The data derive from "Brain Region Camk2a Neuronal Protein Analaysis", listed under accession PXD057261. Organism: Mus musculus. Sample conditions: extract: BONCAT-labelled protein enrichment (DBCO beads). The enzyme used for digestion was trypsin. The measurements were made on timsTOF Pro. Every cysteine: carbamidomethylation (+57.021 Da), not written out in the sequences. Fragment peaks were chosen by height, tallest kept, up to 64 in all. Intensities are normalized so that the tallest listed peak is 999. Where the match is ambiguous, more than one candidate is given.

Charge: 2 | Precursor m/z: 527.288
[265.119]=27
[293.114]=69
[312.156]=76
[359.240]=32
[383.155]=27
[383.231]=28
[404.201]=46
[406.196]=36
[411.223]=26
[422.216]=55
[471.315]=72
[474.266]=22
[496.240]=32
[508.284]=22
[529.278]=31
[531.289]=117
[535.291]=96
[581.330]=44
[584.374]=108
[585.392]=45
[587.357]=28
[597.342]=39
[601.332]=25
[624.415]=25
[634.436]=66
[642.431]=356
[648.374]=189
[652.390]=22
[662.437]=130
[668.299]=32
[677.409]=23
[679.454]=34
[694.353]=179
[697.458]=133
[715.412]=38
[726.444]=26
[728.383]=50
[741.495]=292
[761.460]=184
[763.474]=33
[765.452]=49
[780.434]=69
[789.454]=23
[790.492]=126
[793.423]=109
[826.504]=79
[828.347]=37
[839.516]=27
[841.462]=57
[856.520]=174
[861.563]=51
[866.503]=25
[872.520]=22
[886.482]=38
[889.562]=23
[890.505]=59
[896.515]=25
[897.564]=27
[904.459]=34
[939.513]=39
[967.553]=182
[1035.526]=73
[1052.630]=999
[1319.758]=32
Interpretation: YELLLQM[Oxidation]K
P(correct): 0.90
Next best: nothing close
Chemical formula: C48H80N10O14S | Matched intensity: 19% | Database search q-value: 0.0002 | Species: Mus musculus
Explained peaks: 265.119 = a2 | 293.114 = b2 | 406.196 = b3 | 535.291 = y4 | 584.374 = y5-CH4SO | 648.374 = y5 | 697.458 = y6-CH4SO | 761.460 = y6 | 826.504 = y7-CH4SO | 890.505 = y7